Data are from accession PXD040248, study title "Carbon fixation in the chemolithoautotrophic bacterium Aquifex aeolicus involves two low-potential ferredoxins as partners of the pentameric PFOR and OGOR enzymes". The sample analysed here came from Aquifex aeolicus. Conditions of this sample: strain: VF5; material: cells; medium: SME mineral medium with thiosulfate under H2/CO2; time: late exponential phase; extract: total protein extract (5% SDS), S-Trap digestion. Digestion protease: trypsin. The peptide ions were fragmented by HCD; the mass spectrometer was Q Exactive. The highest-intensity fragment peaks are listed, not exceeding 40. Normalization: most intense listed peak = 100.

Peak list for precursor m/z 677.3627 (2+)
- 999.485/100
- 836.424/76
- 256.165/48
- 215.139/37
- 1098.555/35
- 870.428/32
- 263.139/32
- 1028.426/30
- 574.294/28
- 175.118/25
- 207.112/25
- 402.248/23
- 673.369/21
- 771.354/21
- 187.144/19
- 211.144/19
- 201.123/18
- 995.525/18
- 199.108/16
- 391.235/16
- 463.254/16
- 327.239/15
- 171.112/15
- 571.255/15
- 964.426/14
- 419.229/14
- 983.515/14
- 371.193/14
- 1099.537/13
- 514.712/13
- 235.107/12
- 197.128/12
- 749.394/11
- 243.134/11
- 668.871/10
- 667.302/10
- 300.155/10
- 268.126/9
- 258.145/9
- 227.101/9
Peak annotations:
175.118,y1
402.248,y4
574.294,y6
836.424,y8
999.485,y9
1098.555,y10
256.165,b3
171.112,int. VA
263.139,int. VY
419.229,int. GVVY
First choice: VGVVYYVGDGVAR
How sure: near certain, 99%
Also possible: nothing close
Modified residues: none
Chemical formula: C62H96N16O18
Precursor mass error: +1.5 ppm
Intensity explained: 45%
Backbone bonds with an ion: 6 of 12
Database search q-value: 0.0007
Organism: Aquifex aeolicus
Observed mass: 1352.711 Da
Cleavage: one end was not made by the enzyme